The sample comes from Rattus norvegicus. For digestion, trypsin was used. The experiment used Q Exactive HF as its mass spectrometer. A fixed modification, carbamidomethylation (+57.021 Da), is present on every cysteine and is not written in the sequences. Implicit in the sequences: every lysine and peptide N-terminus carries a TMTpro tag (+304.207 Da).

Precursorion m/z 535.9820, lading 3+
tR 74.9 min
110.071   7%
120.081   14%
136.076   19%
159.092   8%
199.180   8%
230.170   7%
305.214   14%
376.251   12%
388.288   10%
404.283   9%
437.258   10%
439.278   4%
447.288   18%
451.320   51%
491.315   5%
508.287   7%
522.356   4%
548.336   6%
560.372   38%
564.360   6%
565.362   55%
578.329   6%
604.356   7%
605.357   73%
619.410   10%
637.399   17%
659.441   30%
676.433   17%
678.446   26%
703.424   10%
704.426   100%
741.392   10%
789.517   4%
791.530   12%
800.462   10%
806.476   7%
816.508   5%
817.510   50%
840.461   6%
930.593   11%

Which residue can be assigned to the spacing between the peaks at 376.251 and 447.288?
The two peaks differ by 71.037; this matches alanine (A), residue mass 71.037.

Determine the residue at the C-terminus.
Lysine, K.

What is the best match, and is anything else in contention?
AALVM(+15.99)YWK
Reliability: almost certain
Competing matches: n/a

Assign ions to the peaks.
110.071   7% ?
120.081   14% ?
136.076   19% Imm-Y
159.092   8% Imm-W
199.180   8% ?
230.170   7% ?
305.214   14% intact tag
376.251   12% b1
388.288   10% ?
404.283   9% ?
437.258   10% ?
439.278   4% ?
447.288   18% b2
451.320   51% y1
491.315   5% ?
508.287   7% ?
522.356   4% ?
548.336   6% ?
560.372   38% b3
564.360   6% ?
565.362   55% ?
578.329   6% ?
604.356   7% ?
605.357   73% ?
619.410   10% ?
637.399   17% y2
659.441   30% b4
676.433   17% ?
678.446   26% ?
703.424   10% ?
704.426   100% ?
741.392   10% ?
789.517   4% ?
791.530   12% ?
800.462   10% y3
806.476   7% b5
816.508   5% ?
817.510   50% ?
840.461   6% ?
930.593   11% ?

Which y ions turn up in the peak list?
y1, y2 and y3.

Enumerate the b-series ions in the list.
b1, b2, b3, b4 and b5.